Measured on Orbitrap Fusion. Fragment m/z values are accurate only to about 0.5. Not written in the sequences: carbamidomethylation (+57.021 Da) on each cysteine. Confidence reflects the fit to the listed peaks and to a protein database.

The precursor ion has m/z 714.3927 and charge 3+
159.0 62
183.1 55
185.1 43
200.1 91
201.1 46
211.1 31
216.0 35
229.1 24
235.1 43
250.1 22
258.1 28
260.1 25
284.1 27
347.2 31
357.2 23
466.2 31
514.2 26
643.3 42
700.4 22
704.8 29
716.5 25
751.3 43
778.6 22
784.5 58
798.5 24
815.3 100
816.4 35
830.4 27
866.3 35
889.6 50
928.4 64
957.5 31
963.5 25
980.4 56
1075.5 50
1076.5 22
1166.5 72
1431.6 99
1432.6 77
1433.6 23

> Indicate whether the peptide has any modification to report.
Yes, namely a heavy SILAC label on K3, a heavy SILAC label on K6 and a heavy SILAC label on R18.

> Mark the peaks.
  183.1 b3^2+
  185.1 y1
  200.1 a2
  258.1 y4^2+
  284.1 y2
  347.2 b3-17
  514.2 y4
  643.3 y5
  716.5 y12^2+
  784.5 y13^2+
  815.3 y7
  816.4 y7 isotope
  889.6 y15^2+
  928.4 y8
  957.5 y16^2+
  1075.5 y9
  1076.5 y9 isotope
  1431.6 y12
  1432.6 y12 isotope

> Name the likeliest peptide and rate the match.
NLK[+8.0142]PIK[+8.0142]PMQFLGDEETVR[+10.0083]
Certainty: 99%

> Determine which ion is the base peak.
The peak at m/z 815.3 comes from y7, that is, the last 7 residues (GDEETVR), charge 1+.

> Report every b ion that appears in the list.
b3.